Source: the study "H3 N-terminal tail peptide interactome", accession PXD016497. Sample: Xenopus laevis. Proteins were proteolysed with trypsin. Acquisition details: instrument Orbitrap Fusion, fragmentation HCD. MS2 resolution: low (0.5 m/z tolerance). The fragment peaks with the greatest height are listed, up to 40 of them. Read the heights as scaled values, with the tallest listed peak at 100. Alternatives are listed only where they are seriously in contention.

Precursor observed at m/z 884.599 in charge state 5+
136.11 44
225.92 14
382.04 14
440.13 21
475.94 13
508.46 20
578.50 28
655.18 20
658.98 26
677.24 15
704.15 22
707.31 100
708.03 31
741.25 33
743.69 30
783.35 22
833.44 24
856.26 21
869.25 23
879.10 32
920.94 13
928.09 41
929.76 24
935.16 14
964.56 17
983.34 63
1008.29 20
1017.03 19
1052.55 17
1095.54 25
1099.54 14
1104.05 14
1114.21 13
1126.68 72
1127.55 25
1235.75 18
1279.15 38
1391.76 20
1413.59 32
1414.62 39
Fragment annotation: 136.11 = immonium Y, 658.98 = y(10)++, 704.15 = y(5), 707.31 = y(11)++, 741.25 = b(7), 869.25 = b(8), 879.10 = y(14)++, 928.09 = y(24)+++ or y(7), 983.34 = b(9), 1104.05 = b(22)-H2O++, 1126.68 = y(19)++, 1235.75 = y(21)++, 1279.15 = y(22)++, 1391.76 = y(24)++, 1413.59 = y(11)
Putative IDs:
1. SNPHAAYQNPGPSTSQPQSSMGYSSTSQQPPQYSHQTHRY: 90%
Modified residues: none
Elemental formula: C187H272N58O66S
Share of listed intensity explained: 53%
Bonds covered: 11 of 39
Measured neutral mass: 4417.959 Da